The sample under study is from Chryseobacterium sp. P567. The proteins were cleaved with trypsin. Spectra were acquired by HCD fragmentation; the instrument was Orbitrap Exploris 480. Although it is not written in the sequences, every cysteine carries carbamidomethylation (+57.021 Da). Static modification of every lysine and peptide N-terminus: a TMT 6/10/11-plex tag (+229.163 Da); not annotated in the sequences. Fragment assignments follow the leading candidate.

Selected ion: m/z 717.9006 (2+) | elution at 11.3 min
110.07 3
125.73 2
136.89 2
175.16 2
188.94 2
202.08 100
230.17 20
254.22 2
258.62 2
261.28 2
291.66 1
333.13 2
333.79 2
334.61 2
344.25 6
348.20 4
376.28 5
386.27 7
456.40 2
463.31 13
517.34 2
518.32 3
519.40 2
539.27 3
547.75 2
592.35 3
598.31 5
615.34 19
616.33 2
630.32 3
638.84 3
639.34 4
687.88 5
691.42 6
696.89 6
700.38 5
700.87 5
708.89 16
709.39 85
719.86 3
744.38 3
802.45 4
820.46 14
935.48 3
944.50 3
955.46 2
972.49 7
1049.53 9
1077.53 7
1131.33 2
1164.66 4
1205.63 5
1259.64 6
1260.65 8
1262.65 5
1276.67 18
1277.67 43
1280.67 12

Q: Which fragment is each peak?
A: intact tag at 230.17; y1 at 376.28; b1 at 386.27; y2 at 463.31; y3 at 592.35; b3-NH3 at 598.31; b3 at 615.34; y4 at 691.42; precursor-H2O^2 at 708.89; precursor-NH3^2 at 709.39; b4 at 744.38; y5-H2O at 802.45; y5 at 820.46; y6 at 935.48; a6 at 944.50; b6-NH3 at 955.46; b6 at 972.49; y7 at 1049.53

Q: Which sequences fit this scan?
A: RNDEVESK
Reliability: secure